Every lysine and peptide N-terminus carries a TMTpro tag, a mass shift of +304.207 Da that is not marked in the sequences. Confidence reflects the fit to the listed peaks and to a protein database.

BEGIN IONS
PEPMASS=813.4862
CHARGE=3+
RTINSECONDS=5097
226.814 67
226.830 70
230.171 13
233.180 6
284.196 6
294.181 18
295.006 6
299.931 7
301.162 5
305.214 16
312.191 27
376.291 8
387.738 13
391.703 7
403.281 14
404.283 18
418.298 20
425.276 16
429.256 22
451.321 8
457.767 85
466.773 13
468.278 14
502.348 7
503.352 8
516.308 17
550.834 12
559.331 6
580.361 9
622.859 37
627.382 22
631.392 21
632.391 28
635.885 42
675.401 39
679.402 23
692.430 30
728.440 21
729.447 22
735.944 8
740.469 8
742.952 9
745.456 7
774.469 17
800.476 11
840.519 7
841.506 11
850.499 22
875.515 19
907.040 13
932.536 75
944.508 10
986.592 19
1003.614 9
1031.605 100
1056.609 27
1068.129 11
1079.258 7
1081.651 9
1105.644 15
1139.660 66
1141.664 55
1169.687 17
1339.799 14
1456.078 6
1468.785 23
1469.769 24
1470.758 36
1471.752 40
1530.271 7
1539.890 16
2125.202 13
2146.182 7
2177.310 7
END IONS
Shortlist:
1) KYSEQIIQFLEK	good
Mass error: -1.4 ppm
Backbone bonds with an ion: 6 of 11
Species: Bdellovibrio bacteriovorus
Order not shown by the fragments: K1-Q5, F9-L10
Annotated peaks: cleaved tag = 305.214, y(1) = 451.321, y(2) = 580.361, b(5)(2+) = 622.859, b(6)(2+) = 679.402, b(7)(2+) = 735.944, y(4) = 840.519, y(6) = 1081.651, b(6)-H2O = 1339.799

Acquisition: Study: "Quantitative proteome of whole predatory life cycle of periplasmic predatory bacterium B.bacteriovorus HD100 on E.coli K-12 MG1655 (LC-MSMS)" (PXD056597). The sample analysed here came from Bdellovibrio bacteriovorus HD100. Protease used: trypsin. Instrument = Orbitrap Fusion Lumos.